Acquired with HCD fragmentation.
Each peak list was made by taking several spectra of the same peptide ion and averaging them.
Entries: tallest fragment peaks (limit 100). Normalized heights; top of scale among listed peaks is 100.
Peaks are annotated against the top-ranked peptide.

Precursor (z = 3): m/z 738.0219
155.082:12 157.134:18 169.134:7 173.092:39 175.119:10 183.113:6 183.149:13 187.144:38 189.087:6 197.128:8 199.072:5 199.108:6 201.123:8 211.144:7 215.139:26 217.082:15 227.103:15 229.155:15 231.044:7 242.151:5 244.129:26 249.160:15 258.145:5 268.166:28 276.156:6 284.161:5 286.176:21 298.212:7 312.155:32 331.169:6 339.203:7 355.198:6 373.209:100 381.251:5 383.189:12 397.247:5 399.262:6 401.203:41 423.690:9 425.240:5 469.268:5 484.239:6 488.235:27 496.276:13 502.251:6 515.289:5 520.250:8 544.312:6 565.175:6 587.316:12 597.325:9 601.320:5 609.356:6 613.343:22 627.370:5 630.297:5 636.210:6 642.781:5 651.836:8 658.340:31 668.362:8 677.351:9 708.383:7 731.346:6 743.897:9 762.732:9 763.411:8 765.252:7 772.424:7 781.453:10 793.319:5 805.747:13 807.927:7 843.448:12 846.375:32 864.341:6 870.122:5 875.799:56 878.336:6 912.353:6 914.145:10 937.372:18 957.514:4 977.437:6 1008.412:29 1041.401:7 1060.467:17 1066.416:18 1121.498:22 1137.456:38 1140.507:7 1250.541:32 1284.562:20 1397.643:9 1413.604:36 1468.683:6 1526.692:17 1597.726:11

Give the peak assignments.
[(276.156, "y2 +EK"), (373.209, "y3 +P"), (488.235, "y4 +D"), (601.320, "y5 +I"), (658.340, "y6 +G"), (1066.416, "y7 +C[+305.0682]"), (1137.456, "y8 +A"), (1250.541, "y9 +L"), (1413.604, "y10 +Y"), (1526.692, "y11 +L"), (1597.726, "y12 +A"), (173.092, "b2 +AT"), (286.176, "b3 +L"), (401.203, "b4 +D"), (502.251, "b5 +T"), (258.145, "y2-H2O"), (355.198, "y3-H2O"), (155.082, "b2-H2O"), (268.166, "b3-H2O"), (383.189, "b4-H2O"), (484.239, "b5-H2O"), (597.325, "b6-H2O"), (668.362, "b7-H2O"), (781.453, "b8-H2O"), (298.212, "int(LAL)"), (399.262, "int(TLAL)")]

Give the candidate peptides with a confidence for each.
ATLDTLALYLAC[+305.0682]GIDPEK (confidence 99%)

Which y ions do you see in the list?
y2, y3, y4, y5, y6, y7, y8, y9, y10, y11 and y12.

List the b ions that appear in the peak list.
b2, b3, b4 and b5.

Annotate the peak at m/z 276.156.
The peak at m/z 276.156 comes from y2, that is, the last 2 residues (EK), charge 1+.

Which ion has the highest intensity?
m/z 373.209 is due to y3, that is, the last 3 residues (PEK), charge 1+.